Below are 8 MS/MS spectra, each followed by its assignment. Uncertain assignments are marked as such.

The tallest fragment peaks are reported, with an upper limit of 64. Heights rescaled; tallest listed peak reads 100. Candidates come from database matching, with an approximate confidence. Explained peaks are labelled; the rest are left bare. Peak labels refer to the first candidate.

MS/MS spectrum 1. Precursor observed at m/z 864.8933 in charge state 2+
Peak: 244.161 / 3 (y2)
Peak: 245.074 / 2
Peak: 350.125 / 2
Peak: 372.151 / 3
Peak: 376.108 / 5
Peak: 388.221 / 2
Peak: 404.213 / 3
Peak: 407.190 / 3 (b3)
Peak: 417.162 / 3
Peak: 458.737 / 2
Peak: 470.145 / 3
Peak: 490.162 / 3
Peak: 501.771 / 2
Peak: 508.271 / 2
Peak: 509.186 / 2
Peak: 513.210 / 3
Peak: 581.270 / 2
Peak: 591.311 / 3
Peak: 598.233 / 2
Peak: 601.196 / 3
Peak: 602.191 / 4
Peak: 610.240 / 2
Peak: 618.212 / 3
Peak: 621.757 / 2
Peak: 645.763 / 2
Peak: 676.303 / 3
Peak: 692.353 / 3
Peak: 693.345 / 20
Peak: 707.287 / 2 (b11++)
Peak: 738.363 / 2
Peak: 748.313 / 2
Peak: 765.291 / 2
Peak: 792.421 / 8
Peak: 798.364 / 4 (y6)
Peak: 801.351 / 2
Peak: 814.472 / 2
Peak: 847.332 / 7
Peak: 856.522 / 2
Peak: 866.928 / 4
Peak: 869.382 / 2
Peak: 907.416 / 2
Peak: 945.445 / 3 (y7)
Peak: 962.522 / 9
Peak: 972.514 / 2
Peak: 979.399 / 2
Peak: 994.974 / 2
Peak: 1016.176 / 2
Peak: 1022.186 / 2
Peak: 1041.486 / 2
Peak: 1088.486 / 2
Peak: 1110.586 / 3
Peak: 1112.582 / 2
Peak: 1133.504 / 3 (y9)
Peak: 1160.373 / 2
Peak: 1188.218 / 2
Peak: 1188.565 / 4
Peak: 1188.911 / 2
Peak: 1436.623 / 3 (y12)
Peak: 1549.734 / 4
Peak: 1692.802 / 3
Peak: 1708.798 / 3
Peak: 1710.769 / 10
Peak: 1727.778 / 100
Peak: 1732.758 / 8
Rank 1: KYDSTGMFHWC[Carbamidomethyl]APK as its M+1 isotope, possible, 60% or something unlisted, possible, 40%
Measured neutral mass: 1727.772 Da (M+1 peak)

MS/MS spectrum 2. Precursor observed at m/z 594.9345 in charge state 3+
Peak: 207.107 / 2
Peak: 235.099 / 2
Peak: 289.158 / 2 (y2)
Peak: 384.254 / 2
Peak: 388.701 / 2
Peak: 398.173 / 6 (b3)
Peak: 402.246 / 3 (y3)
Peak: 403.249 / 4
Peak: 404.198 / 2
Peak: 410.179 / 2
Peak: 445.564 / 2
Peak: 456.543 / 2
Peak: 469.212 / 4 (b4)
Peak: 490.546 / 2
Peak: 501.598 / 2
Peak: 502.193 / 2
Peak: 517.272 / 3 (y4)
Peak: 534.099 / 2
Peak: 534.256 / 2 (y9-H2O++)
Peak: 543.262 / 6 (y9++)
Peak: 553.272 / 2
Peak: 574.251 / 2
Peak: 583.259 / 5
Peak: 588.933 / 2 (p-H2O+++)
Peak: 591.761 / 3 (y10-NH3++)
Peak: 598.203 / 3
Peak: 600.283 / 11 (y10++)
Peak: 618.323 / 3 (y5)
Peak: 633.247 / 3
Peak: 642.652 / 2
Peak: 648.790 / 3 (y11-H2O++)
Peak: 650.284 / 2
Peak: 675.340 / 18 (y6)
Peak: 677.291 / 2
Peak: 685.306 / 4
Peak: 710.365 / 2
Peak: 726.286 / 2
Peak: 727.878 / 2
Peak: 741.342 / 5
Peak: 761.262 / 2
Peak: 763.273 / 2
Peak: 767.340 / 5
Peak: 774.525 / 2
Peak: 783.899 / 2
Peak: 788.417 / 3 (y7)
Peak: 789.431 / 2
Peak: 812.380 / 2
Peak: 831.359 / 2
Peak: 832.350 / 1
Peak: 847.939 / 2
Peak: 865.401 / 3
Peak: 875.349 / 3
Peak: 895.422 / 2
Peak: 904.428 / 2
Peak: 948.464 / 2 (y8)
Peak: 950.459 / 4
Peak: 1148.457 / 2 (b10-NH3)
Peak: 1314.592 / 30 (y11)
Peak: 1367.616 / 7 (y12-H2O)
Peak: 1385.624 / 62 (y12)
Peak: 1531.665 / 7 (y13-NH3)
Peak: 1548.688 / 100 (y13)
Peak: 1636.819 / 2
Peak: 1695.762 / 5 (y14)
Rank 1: SFYAN[Deamidated]NHC[Carbamidomethyl]IGTDLNR, probable, 95%
Precursor mass error: +1.4 ppm
Bond coverage: 13 of 14
Organism: Homo sapiens
Measured neutral mass: 1781.782 Da

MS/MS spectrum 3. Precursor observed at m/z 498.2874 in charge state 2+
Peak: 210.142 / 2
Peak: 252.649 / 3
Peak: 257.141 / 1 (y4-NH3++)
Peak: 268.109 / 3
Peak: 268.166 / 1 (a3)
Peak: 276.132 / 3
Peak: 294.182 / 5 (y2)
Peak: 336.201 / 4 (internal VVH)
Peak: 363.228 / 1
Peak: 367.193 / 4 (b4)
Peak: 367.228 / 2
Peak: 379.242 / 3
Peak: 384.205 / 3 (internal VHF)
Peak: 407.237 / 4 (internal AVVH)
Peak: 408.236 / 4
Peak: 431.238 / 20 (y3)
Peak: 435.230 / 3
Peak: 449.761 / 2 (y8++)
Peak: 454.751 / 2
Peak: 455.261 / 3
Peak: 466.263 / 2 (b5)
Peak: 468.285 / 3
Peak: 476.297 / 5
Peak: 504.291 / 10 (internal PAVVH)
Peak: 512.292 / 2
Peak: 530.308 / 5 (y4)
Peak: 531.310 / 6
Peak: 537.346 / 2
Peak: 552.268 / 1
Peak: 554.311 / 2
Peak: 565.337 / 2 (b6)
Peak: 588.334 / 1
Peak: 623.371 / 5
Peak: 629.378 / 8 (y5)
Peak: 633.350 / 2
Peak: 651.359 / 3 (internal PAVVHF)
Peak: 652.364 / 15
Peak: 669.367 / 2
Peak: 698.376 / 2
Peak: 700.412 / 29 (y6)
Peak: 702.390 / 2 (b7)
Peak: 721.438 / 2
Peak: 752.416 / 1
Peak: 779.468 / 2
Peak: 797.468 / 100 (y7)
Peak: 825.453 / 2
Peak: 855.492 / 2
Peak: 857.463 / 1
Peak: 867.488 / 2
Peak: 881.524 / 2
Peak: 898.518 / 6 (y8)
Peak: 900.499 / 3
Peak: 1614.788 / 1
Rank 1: PTPAVVHFK, confident, 99%
Precursor mass error: +0.2 ppm
Bond coverage: 7 of 8
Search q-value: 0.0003
Organism: Homo sapiens
Measured neutral mass: 994.560 Da

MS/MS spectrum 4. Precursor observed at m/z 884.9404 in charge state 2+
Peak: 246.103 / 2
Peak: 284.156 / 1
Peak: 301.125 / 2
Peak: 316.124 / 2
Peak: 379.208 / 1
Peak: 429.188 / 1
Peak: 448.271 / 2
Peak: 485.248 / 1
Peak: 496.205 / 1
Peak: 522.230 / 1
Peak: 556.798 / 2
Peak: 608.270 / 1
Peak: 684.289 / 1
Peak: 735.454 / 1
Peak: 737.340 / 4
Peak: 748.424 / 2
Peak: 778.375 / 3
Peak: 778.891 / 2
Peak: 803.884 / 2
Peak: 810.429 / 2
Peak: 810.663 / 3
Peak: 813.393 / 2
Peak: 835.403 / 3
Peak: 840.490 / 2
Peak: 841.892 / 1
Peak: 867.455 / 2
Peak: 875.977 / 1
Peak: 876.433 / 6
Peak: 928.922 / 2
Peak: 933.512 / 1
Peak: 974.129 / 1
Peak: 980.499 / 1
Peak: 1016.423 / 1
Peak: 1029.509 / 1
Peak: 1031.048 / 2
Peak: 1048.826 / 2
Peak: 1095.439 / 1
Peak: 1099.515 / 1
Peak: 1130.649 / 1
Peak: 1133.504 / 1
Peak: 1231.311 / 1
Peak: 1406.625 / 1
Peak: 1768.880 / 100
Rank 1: no confident match
Measured neutral mass: 1767.866 Da

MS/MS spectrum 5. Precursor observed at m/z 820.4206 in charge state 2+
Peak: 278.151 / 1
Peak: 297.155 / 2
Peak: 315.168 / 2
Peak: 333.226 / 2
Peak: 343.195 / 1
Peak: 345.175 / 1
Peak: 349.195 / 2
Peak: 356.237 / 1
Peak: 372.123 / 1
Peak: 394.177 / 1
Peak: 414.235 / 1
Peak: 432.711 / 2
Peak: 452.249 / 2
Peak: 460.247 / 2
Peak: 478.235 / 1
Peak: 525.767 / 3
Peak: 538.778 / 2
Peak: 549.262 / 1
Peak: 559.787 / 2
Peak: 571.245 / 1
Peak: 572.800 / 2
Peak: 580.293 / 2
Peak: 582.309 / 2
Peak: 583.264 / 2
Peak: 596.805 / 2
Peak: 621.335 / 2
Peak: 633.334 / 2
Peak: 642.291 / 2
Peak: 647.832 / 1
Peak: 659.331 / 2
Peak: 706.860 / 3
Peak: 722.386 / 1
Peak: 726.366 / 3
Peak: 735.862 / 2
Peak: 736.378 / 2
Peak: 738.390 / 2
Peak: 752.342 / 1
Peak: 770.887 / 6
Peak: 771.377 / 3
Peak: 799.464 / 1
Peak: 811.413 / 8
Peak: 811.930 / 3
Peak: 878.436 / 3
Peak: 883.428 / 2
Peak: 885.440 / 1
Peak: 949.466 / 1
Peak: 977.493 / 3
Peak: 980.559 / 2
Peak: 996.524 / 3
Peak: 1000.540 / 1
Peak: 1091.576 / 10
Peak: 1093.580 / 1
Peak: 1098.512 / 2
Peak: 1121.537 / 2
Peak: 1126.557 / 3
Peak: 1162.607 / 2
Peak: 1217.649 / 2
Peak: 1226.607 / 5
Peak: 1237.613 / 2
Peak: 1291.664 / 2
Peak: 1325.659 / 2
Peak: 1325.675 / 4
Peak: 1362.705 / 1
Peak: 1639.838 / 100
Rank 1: no confident match
Measured neutral mass: 1638.827 Da

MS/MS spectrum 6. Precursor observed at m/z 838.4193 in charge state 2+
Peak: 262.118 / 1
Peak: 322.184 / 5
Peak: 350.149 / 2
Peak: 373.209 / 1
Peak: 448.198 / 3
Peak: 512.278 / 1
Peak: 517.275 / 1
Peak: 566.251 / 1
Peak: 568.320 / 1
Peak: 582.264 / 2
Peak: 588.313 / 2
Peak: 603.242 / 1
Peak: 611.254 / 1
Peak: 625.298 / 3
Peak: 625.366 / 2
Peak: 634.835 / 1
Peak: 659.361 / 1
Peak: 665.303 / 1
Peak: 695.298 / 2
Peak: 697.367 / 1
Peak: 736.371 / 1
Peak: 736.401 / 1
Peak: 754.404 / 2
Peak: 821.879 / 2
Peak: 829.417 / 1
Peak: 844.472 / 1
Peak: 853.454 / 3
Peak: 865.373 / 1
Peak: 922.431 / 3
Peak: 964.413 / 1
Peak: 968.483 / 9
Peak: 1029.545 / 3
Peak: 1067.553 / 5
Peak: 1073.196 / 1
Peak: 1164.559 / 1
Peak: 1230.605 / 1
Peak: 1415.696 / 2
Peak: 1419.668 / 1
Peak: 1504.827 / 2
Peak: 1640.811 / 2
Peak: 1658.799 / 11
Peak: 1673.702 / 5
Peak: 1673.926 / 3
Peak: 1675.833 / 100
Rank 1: no confident match
Measured neutral mass: 1674.824 Da

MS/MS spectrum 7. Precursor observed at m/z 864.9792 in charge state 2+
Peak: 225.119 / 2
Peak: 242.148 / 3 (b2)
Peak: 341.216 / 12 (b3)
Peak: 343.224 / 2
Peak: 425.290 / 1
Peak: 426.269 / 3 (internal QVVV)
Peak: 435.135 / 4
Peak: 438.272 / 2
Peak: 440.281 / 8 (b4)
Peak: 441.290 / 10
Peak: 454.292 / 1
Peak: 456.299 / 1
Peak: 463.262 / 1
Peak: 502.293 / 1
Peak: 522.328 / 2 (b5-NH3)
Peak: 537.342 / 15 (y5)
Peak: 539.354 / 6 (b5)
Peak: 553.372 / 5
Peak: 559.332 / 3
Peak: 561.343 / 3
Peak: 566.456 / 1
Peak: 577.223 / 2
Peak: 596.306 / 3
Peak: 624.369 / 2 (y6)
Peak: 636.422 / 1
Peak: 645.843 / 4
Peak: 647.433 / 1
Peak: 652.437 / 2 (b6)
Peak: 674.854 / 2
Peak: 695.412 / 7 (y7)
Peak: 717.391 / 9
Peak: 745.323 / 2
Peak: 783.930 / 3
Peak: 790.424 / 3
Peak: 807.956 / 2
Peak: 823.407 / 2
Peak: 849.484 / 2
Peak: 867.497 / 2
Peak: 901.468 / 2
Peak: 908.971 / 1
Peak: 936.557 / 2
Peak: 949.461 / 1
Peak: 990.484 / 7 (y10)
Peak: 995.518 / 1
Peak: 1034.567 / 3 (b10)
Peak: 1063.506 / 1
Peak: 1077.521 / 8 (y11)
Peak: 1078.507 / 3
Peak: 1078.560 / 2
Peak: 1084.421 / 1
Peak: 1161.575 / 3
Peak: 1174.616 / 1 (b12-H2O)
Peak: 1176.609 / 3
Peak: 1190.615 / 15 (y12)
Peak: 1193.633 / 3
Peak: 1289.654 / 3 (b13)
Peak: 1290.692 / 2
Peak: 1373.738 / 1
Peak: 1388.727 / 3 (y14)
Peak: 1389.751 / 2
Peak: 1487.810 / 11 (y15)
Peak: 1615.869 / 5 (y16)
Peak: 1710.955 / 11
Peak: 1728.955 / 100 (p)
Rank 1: IQVVVLSASDASPPPVK with a sodium ion in place of a proton (+21.982 Da); the site is not settled, probable, 90%
Organism: Homo sapiens
Measured neutral mass: 1727.944 Da

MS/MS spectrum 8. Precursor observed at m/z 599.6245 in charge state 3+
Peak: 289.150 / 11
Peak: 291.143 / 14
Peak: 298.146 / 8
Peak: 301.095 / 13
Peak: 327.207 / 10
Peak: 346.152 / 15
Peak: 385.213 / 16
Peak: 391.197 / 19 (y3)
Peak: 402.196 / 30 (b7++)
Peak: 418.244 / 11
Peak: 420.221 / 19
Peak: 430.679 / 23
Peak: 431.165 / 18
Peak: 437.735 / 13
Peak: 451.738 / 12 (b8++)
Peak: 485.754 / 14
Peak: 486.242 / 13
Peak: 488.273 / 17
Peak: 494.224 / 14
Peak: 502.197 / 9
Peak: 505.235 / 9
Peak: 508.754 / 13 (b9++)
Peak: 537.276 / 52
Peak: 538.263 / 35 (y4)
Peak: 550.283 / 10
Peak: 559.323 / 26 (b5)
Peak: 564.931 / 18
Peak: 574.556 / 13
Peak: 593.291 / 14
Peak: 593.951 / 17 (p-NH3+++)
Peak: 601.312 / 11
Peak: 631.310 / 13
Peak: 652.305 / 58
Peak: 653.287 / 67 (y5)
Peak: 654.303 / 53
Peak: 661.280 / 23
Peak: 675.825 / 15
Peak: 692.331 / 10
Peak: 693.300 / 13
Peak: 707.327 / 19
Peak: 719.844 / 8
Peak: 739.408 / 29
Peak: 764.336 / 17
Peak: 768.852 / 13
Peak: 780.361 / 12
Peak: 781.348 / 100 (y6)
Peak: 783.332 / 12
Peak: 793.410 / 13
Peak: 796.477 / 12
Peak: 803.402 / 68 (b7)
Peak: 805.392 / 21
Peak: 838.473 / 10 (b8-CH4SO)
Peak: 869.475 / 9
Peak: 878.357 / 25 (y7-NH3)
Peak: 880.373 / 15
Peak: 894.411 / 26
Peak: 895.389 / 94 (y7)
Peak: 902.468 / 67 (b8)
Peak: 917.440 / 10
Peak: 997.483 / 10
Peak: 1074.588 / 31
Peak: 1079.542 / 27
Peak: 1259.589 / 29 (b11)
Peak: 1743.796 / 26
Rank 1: M[Oxidation]KGLIDEVNQDFTN[Deamidated]R, likely, 75% or M[Oxidation]KGLIDEVNQ[Deamidated]DFTNR, unlikely, 10% or something unlisted, unlikely, 15%
Same sequence; the site is what is uncertain.
Organism: Homo sapiens
Measured neutral mass: 1795.852 Da

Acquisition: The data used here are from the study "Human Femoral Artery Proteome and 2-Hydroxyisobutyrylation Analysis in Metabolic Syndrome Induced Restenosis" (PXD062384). Taxonomy: Homo sapiens. Enzyme used for proteolysis: trypsin. Instrument: timsTOF Pro. Processing: isotope clusters collapsed and converted to charge 1; other peaks left as measured.